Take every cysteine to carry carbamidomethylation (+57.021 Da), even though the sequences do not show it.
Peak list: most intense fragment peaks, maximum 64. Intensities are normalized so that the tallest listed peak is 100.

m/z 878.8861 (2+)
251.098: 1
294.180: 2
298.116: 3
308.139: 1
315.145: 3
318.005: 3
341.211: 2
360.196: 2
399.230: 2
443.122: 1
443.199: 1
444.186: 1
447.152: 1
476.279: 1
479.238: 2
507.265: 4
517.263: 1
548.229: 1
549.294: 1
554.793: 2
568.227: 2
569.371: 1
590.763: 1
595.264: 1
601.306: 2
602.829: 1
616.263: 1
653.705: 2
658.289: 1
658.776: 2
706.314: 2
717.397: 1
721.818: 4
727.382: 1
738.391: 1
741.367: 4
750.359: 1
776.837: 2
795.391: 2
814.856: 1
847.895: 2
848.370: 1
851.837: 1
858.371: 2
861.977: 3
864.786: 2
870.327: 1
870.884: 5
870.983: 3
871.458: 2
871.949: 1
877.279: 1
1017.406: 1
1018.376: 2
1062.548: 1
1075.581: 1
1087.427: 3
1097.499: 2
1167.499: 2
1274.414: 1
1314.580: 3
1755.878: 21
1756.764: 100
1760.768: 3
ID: GAWQFCEHAYFQGR [90%]
Mods: only the fixed ones | Molecular formula: C80H105N23O21S | Monoisotopic mass: 1755.7576 Da | Mass error: +0.0 ppm | Backbone bonds with an ion: 8 of 13 | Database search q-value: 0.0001 | From protein: Beta/gamma crystallin family protein (CCNA_01075, A0A0H3C5H4) | Protein positions: 99-112 | Measured neutral mass: 1755.758 Da | Order not fixed by the main ion series: G1-A2, C6-H8, Q12-R14
Ions assigned: b3 315.15, y3 360.20, b4 443.20, y4 507.27, y11++ 721.82, y6 741.37, y12++ 814.86, b9 1087.43, y9 1167.50, y10 1314.58, prec 1756.76

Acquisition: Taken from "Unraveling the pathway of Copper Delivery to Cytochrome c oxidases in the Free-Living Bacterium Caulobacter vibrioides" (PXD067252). The sample comes from Caulobacter vibrioides NA1000. Experimental condition: strain: NA1000; material: whole cells. Digestion: trypsin. What were the spectra measured on? timsTOF Pro.